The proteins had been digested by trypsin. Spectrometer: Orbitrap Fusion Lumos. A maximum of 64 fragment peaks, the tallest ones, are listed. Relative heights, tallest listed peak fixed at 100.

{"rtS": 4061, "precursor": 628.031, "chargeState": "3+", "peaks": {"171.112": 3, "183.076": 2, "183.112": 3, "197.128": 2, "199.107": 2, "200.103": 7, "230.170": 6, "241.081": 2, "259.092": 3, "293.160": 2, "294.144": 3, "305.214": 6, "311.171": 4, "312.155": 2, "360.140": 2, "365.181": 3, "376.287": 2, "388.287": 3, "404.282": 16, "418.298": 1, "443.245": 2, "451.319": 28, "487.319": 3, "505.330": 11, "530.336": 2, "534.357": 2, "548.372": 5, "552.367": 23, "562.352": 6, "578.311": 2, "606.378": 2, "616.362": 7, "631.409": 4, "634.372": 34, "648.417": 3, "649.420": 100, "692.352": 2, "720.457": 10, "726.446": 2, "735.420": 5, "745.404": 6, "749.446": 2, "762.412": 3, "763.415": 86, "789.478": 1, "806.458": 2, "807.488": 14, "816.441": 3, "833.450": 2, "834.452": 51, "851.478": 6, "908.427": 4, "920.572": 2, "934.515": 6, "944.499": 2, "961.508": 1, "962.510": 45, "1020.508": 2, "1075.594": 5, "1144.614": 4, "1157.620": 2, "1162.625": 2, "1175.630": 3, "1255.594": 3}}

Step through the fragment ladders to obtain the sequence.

The precursor sits at m/z 628.031 with charge 3+, so the neutral mass is 1881.071 Da.

y ladder, read from the C-terminal end, beginning with water plus a proton (19.018):
y1 451.319: +432.301 = K(+304.21)
y2 552.367: +101.048 = T
y3 649.420: +97.053 = P
y4 720.457: +71.037 = A
y5 807.488: +87.031 = S
y6 920.572: +113.084 = L/I
The whole peptide (MH+) lies 961.51 above the last y ion, matching unidentified residues

b series from the N-terminal end, starting value H+ (1.007):
b1 404.282: +403.275 = V with the terminal +304.21
b2 505.330: +101.048 = T
b3 634.372: +129.042 = E
b4 763.415: +129.043 = E
b5 834.452: +71.037 = A
b6 962.510: +128.058 = Q
b7 1075.594: +113.084 = L/I
b8 1162.625: +87.031 = S

Sequence matched: [TMTpro]-VTEEAQISAPTK[TMTpro] (theoretical mass 1881.070 Da). Telling L from I takes more than these masses.

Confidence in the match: 99%
Marked peaks:
171.112 internal-PT-CO
199.107 internal-PT
200.103 internal-AQ
241.081 internal-EE-H2O
259.092 internal-EE
305.214 cleaved tag
360.140 internal-TEE
376.287 a1
404.282 b1
451.319 y1
487.319 b2-H2O
505.330 b2
534.357 y2-H2O
552.367 y2
606.378 a3
616.362 b3-H2O
631.409 y3-H2O
634.372 b3
649.420 y3
720.457 y4
735.420 a4
745.404 b4-H2O
763.415 b4
789.478 y5-H2O
806.458 a5
807.488 y5
816.441 b5-H2O
834.452 b5
920.572 y6
934.515 a6
944.499 b6-H2O
962.510 b6
1075.594 b7
1144.614 b8-H2O
1162.625 b8